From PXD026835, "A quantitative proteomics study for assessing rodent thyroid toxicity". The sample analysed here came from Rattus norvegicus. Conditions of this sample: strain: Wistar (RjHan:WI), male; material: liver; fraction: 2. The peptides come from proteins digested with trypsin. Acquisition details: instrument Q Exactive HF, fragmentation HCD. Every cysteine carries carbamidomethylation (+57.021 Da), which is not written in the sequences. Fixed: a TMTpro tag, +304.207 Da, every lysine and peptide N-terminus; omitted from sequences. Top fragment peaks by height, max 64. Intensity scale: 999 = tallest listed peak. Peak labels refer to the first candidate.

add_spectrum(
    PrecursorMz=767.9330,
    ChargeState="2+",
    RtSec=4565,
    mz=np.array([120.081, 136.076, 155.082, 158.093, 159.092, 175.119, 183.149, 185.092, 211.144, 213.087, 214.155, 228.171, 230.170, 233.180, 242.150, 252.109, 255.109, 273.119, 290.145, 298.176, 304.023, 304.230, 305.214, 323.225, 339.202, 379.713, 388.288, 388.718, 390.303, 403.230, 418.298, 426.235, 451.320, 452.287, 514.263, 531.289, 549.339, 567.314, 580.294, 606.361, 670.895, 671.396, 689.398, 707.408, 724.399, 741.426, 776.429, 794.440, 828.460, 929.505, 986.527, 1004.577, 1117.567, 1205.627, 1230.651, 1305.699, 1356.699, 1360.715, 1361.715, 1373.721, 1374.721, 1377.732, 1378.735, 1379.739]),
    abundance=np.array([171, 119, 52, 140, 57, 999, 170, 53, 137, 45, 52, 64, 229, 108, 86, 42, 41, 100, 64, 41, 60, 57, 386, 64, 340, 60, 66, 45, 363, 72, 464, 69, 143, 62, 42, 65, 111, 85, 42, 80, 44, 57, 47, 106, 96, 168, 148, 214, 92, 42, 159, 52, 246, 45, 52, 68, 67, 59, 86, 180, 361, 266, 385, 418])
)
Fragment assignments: 175.119 (y1 +R), 290.145 (y2 +D), 403.230 (y3 +I), 531.289 (y4 +Q), 741.426 (y6 +PL), 828.460 (y7 +S), 929.505 (y8 +T), 986.527 (y9 +G), 1117.567 (y10 +M), 418.298 (b1 +I), 549.339 (b2 +M), 606.361 (b3 +G), 707.408 (b4 +T), 794.440 (b5 +S), 1004.577 (b7 +PL), 158.093 (y1-NH3), 273.119 (y2-NH3), 514.263 (y4-NH3), 724.399 (y6-NH3), 689.398 (b4-H2O), 776.429 (b5-H2O), 390.303 (a1), 183.149 (int(PL-CO)), 185.092 (int(SP)), 211.144 (int(PL)), 214.155 (int(LQ-CO)), 242.150 (int(LQ)), 298.176 (int(SPL)), 339.202 (int(PLQ)), 426.235 (int(SPLQ)), 452.287 (int(PLQI)), 567.314 (int(PLQID)), 305.214 (tag ion)
Best candidate: IMGTSPLQIDR (near certain, 99%)
Modifications: only the fixed ones
Molecular formula: C60[13C]7H116N16[15N]2O20S
Error: +0.3 ppm
Share of listed intensity explained: 60%
Bond coverage: 9 of 10
Source protein: Carbamoyl-phosphate synthase [ammonia], mitochondrial (Cps1, P07756)
Protein's organism: Rattus norvegicus